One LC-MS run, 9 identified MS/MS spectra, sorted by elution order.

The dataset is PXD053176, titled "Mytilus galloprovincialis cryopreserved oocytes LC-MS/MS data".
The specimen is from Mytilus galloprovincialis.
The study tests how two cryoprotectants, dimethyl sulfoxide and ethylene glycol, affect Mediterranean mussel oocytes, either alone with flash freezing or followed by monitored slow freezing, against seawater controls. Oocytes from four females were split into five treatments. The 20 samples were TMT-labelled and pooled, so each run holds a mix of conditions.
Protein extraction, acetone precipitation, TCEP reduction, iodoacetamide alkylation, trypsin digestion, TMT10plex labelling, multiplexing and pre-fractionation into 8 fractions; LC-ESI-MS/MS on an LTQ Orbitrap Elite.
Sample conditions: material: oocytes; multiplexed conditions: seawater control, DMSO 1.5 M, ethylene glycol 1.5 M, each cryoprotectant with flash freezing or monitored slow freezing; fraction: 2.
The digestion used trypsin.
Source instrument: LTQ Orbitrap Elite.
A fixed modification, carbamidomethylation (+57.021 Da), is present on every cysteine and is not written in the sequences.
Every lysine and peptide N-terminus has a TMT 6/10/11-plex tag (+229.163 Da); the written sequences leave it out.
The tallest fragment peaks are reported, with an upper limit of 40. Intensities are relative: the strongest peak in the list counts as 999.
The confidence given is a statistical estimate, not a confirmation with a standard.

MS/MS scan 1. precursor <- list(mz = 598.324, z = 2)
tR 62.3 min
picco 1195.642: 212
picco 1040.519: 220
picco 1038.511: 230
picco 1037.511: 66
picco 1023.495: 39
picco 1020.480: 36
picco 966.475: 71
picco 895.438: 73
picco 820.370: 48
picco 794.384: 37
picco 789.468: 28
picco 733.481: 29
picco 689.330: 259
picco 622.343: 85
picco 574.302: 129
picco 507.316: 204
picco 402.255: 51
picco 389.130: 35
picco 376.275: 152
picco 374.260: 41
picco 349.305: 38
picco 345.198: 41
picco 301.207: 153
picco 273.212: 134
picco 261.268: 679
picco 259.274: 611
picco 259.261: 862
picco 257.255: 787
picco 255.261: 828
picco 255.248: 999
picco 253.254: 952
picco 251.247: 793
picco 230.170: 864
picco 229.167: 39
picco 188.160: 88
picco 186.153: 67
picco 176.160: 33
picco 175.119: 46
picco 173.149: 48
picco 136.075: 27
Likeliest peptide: ATGDDMK - high, 90%
Peak identities: tag ion (230.170), a1 (273.212), b1 (301.207), a2 (374.260), y1 (376.275), b2 (402.255), y2 (507.316), b4 (574.302), y3 (622.343), b5 (689.330), y5 (794.384), b6 (820.370), y6 (895.438), p (1195.642)

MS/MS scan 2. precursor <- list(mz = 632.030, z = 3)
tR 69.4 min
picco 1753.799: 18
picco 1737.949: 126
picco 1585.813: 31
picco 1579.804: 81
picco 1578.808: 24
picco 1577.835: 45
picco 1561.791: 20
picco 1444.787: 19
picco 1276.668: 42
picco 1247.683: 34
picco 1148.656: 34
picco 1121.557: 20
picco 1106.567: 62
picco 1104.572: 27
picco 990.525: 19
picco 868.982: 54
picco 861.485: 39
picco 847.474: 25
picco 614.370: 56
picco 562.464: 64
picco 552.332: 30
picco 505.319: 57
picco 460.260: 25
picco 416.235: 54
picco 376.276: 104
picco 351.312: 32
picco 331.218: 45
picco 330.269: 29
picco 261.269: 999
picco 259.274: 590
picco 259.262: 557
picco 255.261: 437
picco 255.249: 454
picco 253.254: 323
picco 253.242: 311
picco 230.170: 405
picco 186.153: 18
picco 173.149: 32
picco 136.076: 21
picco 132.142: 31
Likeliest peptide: TESKEENIEK - high, 90%
Peak identities: tag ion (230.170), b1 (331.218), y1 (376.276), b2 (460.260), y2 (505.319), y5 (861.485), y6 (990.525), b7 (1276.668)

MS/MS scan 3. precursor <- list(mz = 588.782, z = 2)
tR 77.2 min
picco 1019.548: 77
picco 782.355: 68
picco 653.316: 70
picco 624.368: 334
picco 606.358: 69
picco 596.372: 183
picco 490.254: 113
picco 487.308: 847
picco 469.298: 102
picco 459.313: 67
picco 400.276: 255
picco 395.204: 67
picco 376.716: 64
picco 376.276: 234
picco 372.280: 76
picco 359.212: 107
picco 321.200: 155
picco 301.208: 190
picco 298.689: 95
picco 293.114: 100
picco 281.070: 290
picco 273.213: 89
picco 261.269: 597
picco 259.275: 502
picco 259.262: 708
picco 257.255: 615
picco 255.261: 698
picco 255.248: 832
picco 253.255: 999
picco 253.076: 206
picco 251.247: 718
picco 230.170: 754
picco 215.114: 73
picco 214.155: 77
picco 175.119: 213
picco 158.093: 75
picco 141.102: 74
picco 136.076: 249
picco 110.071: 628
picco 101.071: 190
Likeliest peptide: EMYEYGR - high, 90%
Peak identities: immonium Y (136.076), y1-NH3 (158.093), y1 (175.119), y2-NH3 (215.114), tag ion (230.170), b1 (359.212), y3 (395.204), b2 (490.254), b3 (653.316), b4 (782.355)

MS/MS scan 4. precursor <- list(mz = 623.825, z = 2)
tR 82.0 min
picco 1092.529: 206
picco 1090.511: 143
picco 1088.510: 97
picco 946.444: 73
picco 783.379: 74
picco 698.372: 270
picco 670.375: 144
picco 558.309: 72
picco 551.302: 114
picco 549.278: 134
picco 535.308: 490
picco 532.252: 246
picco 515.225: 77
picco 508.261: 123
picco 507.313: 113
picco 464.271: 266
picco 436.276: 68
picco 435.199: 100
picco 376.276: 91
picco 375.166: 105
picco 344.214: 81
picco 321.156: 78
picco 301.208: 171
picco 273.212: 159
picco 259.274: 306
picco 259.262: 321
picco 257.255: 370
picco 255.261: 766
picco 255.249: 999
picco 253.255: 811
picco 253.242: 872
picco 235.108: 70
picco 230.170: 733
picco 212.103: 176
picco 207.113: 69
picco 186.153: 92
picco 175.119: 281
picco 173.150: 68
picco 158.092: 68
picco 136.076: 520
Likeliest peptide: AYAYPNYR - very high, 99%
Peak identities: immonium Y (136.076), y1-NH3 (158.092), y1 (175.119), tag ion (230.170), a1 (273.212), b1 (301.208), y2-NH3 (321.156), YPN internal (375.166), y3-NH3 (435.199), a2 (436.276), b2 (464.271), a3 (507.313), y4-NH3 (532.252), b3 (535.308), y4 (549.278), a4 (670.375), b4 (698.372), y6 (783.379), y7 (946.444)

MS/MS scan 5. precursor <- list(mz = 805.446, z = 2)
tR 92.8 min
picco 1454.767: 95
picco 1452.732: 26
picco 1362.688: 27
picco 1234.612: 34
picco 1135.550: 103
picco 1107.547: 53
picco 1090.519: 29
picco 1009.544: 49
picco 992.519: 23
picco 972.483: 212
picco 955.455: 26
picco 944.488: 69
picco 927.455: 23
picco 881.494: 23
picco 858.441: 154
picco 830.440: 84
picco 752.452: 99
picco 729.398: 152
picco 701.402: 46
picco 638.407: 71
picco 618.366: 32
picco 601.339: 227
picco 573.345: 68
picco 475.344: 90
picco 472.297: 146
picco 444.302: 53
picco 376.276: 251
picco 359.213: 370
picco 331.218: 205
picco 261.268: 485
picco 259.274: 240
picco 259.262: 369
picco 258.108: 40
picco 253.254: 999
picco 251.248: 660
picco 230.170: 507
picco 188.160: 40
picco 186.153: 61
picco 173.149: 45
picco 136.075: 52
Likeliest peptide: ELEQENYVK - very high, 99%
Peak identities: immonium Y (136.075), tag ion (230.170), a1 (331.218), b1 (359.213), y1 (376.276), a2 (444.302), b2 (472.297), y2 (475.344), a3 (573.345), b3 (601.339), y3 (638.407), a4 (701.402), b4 (729.398), y4 (752.452), a5 (830.440), b5 (858.441), y5 (881.494), a6 (944.488), b6-NH3 (955.455), b6 (972.483), y6-NH3 (992.519), y6 (1009.544), a7 (1107.547), b7 (1135.550), b8 (1234.612)

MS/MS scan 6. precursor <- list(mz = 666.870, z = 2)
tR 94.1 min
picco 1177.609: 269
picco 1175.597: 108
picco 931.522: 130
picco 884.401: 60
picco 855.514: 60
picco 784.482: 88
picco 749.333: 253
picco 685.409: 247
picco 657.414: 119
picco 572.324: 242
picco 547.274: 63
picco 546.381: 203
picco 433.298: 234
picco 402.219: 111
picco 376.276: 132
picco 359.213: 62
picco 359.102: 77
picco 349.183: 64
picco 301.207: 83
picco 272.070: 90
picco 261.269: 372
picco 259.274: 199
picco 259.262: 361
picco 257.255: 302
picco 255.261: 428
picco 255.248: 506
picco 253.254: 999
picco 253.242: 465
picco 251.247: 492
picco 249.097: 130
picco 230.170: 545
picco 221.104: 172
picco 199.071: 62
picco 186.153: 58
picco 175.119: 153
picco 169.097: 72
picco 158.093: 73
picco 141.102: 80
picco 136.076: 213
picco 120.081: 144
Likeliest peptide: GDLGIVAESSR - high, 90%
Peak identities: y1-NH3 (158.093), y1 (175.119), tag ion (230.170), y3 (349.183), b2 (402.219), b4 (572.324), a5 (657.414), b5 (685.409), b6 (784.482), b7 (855.514), y9 (931.522)

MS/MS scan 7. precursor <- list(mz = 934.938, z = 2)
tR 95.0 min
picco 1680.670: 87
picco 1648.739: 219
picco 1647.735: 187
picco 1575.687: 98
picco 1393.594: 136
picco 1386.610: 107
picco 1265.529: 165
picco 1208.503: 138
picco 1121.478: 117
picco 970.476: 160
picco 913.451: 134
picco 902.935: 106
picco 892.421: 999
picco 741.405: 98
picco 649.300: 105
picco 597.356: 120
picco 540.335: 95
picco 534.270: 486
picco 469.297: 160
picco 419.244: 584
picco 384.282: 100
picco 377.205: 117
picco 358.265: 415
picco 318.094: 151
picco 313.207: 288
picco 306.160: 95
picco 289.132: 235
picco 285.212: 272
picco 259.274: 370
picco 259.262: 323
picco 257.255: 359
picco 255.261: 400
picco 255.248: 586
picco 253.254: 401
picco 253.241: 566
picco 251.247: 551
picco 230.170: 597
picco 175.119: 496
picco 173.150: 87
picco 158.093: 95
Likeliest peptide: M[Oxidation]VGAGSGGDGVSDDIMR - very high, 99%
Peak identities: y1-NH3 (158.093), y1 (175.119), tag ion (230.170), y2-NH3 (289.132), y2 (306.160), SDD internal (318.094), b1 (377.205), y3 (419.244), b3-CH4SO (469.297), y4 (534.270), b4-CH4SO (540.335), b5-CH4SO (597.356), y5 (649.300), b7-CH4SO (741.405), y8 (892.421), p-CH4SO^2 (902.935), b9-CH4SO (913.451), b10-CH4SO (970.476), y11 (1121.478), y12 (1208.503), y13 (1265.529), y15 (1393.594)

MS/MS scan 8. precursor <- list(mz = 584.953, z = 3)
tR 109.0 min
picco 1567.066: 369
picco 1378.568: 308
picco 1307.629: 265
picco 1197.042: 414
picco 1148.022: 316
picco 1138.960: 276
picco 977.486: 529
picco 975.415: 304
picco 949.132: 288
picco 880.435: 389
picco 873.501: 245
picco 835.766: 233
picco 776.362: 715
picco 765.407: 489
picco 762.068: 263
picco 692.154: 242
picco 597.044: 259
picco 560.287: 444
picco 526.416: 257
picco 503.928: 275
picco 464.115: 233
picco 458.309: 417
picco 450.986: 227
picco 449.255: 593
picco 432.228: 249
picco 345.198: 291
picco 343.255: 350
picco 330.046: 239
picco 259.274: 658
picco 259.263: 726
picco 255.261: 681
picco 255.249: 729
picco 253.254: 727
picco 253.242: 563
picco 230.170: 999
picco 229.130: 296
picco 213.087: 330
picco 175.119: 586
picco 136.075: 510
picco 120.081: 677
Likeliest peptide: DSQTDPDFCIVAR - very high, 99%
Peak identities: immonium F (120.081), y1 (175.119), y2-NH3 (229.130), tag ion (230.170), b1 (345.198), b2 (432.228), y4 (458.309), b3 (560.287), y6 (765.407), b5 (776.362), y7 (880.435), y8 (977.486)

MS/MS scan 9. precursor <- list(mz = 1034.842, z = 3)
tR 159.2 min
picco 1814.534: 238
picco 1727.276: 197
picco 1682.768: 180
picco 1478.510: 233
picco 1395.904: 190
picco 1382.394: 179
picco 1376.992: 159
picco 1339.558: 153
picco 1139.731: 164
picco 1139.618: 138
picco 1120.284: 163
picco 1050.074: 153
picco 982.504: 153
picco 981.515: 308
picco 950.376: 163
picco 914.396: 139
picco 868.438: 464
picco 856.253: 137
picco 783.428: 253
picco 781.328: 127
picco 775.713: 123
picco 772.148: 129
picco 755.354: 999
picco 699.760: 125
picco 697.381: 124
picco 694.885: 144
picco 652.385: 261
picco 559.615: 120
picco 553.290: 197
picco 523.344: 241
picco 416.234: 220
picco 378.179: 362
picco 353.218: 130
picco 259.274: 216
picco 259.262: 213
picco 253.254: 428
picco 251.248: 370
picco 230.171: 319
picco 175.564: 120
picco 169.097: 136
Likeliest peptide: ADHSDIIQPSQPATGDNDDLMEFK - high, 90%
Peak identities: tag ion (230.171), b5^2 (378.179), b2 (416.234), y2 (523.344), b3 (553.290), y3 (652.385), b5 (755.354), y4 (783.428), b6 (868.438), b7 (981.515)